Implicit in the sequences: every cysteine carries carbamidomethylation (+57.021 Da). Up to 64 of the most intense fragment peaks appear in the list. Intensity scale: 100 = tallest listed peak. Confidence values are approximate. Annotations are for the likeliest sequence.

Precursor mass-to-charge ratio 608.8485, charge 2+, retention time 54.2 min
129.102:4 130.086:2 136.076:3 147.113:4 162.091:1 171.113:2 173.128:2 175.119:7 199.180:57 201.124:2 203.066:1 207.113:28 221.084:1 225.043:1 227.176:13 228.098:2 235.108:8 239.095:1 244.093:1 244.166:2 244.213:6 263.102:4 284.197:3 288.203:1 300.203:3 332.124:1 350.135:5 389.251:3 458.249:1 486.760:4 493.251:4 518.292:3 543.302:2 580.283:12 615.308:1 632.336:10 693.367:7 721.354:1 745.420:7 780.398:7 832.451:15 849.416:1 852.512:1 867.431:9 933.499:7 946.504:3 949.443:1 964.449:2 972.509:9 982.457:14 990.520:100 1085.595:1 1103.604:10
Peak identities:
  175.119 y1
  288.203 y2
  389.251 y3
  518.292 y4
  632.336 y5
  745.420 y6
  832.451 y7
  933.499 y8
  990.520 y9
  1103.604 y10
  227.176 b2
  284.197 b3
  615.308 y5-NH3
  458.249 y8-H2O²⁺
  972.509 y9-H2O
  486.760 y9-H2O²⁺
  1085.595 y10-H2O
  543.302 y10-H2O²⁺
  199.180 a2
  171.113 internal IG
  173.128 internal SL-CO
  201.124 internal SL
  244.093 internal NE
Possible sequences:
  IIGTSLNETLR - very strong
PTMs: none; Explained intensity: 65%; Bond coverage: 10 of 10; Source protein: Protein transport protein SEC23 (EHI_008730, A0A8U0WPW4); Location: 266-276; Observed mass: 1215.682 Da; Order not fixed by the main ion series: none
Probable second peptide in the scan: SFDSSISGNFR, charge 2, m/z 608.78; its peaks: b2 235.108, b3 350.135, y4 493.251, y5 580.283, y6 693.367, y7 780.398, y8 867.431, y9 982.457

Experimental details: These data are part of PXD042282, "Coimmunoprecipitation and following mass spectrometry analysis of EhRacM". In terms of species, the sample is from Entamoeba histolytica HM-1:IMSS. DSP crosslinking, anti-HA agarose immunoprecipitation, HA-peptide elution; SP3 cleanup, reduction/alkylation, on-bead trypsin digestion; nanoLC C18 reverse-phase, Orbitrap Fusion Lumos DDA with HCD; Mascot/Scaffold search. Sample details: strain: HM-1:IMSS; material: trophozoites; genotype: empty vector (pEhEx-HA mock); treatment: DSP crosslinking; medium: BIS medium; extract: anti-HA co-immunoprecipitation eluate. The proteins had been digested by trypsin. The measurements were made on Orbitrap Fusion Lumos.